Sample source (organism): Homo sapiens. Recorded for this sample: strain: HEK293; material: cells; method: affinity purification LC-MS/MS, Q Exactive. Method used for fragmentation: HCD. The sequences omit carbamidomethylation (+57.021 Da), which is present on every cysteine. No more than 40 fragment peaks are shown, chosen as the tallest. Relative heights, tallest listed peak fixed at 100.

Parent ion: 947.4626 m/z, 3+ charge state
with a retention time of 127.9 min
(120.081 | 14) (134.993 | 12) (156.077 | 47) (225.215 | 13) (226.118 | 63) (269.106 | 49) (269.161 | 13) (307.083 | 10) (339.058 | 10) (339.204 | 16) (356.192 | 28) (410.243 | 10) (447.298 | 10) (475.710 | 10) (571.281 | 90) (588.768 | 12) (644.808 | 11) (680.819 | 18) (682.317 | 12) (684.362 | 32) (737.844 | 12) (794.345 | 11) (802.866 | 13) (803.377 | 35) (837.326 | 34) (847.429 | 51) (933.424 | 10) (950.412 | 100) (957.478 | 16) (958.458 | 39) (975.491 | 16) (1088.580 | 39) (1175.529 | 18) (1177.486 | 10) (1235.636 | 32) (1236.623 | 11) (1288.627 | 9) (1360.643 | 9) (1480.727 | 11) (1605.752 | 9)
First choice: MHPNNENLPQLANMFLQYLSQSLH picked at isotope +1
Estimated confidence: good, 90%
PTMs: none
Calculated monoisotopic mass: 2838.3582 Da
Share of listed intensity explained: 80%
Cleavages seen: 15 of 23
Protein: Protein KTI12 homolog (KTI12, Q96EK9)
Taxon: Homo sapiens
Peak assignments:
120.081,F immonium
156.077,y1
226.118,PQ internal
269.106,b2
269.161,y2
339.204,LPQ internal
356.192,y3
475.710,b8 2+
571.281,y5
644.808,b11 2+
682.317,PNNENL internal
684.362,y6
794.345,b14-NH3 2+
802.866,b14 2+
837.326,b7
847.429,y7
950.412,b8
957.478,y8-H2O
958.458,y8-NH3
975.491,y8
1088.580,y9
1175.529,b10
1235.636,y10
1288.627,b11
1480.727,y12